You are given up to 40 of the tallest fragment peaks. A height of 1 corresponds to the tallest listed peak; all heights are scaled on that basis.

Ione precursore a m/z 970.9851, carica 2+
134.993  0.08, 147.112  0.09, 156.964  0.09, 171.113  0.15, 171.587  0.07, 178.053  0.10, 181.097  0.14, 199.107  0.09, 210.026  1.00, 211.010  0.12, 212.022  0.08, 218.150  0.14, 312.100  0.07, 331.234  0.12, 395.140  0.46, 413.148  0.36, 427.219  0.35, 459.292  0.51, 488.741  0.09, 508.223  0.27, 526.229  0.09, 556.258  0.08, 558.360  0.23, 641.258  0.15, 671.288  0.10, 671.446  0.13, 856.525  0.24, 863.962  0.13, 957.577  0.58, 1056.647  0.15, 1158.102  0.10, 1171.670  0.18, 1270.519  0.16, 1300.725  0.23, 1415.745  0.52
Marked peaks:
m/z 147.112: y1+
m/z 218.150: y2+
m/z 331.234: y3+
m/z 459.292: y5+
m/z 558.360: y6+
m/z 671.446: y7+
m/z 856.525: y9+
m/z 957.577: y10+
m/z 1056.647: y11+
m/z 1171.670: y12+
m/z 1300.725: y13+
m/z 1415.745: y14+
m/z 863.962: y17++
m/z 312.100: b3+
m/z 413.148: b4+
m/z 526.229: b5+
m/z 641.258: b6+
m/z 1270.519: b12+
m/z 395.140: b4-H2O+
m/z 508.223: b5-H2O+
m/z 171.113: internal-PT-CO
m/z 181.097: internal-PT-H2O
m/z 199.107: internal-PT
m/z 427.219: internal-PTLD
m/z 556.258: internal-PTLDE
m/z 671.288: internal-PTLDED
Top hit: C[Pyro-carbamidomethyl]APTLDEDVTNALVGALAK (0.75) or another sequence or form (0.25)

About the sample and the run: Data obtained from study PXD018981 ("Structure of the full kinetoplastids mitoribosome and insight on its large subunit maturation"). The study covers Leishmania tarentolae and Trypanosoma cruzi cruzi. Proteins were subjected to digestion with trypsin. The instrument was Q Exactive.